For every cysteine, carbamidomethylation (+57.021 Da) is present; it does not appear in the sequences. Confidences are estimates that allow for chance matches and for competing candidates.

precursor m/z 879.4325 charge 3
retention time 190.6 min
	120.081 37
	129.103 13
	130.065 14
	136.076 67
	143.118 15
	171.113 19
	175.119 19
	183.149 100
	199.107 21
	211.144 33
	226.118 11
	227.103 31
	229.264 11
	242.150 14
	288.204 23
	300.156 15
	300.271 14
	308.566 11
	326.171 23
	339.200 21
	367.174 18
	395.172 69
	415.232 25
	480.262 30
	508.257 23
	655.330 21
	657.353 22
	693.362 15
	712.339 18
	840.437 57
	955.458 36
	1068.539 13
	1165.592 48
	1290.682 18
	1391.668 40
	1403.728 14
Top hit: (pyro)-QWPIFGIEYQPEPIDFSQVFGR
Posterior probability: 99%
Competing matches: none in contention
Mods: cyclisation to pyroglutamate on the N-terminus
Molecular formula: C127H174N28O34
Calculated monoisotopic mass: 2635.2747 Da
Share of listed intensity explained: 81%
Bonds covered: 11 of 21
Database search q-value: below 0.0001
From protein: tRNA (guanine-N(7)-)-methyltransferase (trmB, B4EUQ9)
Protein positions: 41-62
Protein's organism: Proteus mirabilis
Assigned peaks: int PI-CO (183.15); b3 (395.17); imm. Y (136.08); y7 (840.44); y10 (1165.59); y12 (1391.67); imm. F (120.08); y8 (955.46); int PI (211.14); int PE (227.10); int PIFG (415.23); b4 (508.26); int PID (326.17); int PIFGIE (657.35); b5 (655.33); int PE-CO (199.11); int GI (171.11); y1 (175.12); a3 (367.17); b6 (712.34); int GI-CO (143.12); int GIE (300.16); y6 (693.36); y9 (1068.54); int QP (226.12)

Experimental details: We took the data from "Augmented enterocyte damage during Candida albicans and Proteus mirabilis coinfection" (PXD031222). Organisms in this study: Candida albicans and Proteus mirabilis HI4320. Sample details: strain: HI4320; medium: KBM cell culture medium; treatment: none (unconditioned medium); time: 5 h. Protease used: trypsin. MS/MS acquired on Q Exactive HF.